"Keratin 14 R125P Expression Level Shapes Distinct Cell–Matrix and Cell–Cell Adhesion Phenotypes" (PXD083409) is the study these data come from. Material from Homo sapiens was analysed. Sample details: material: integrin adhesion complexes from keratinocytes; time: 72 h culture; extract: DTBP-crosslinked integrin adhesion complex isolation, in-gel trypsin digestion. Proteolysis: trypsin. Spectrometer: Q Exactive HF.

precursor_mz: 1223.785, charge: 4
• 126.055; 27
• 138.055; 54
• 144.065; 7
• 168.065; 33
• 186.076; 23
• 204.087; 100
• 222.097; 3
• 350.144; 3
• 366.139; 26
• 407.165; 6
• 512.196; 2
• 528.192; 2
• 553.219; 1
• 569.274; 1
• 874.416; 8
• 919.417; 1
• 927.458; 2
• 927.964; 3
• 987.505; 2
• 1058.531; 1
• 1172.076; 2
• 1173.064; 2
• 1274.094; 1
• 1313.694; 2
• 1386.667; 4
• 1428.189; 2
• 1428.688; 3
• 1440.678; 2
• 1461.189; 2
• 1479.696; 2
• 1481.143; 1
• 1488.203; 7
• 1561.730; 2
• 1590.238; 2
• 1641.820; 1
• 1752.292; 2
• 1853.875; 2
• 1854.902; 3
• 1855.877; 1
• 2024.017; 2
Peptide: NISDGFDGIPDNVDAALALPAHSYSGR plus an N-glycan near 2118 Da; its composition is open, taking the precursor as the M+2 isotope peak
Probability: 0.90
Observed mass: 4891.111 Da
Assignments:
569.27 y5
874.42 y8
987.51 y9
1058.53 y10
1313.69 y13
1641.82 y16
927.46 y18^2
2024.02 y20
1172.08 y23^2
919.42 b9
138.06 HexNAc fragment oxonium
144.07 HexNAc fragment oxonium
168.07 HexNAc-2H2O oxonium
186.08 HexNAc-H2O oxonium
204.09 HexNAc oxonium
366.14 HexHexNAc oxonium
512.20 HexHexNAcFuc oxonium
528.19 Hex2HexNAc oxonium
1386.67 Y0^2
1488.20 Y1^2
927.96 y18^2+i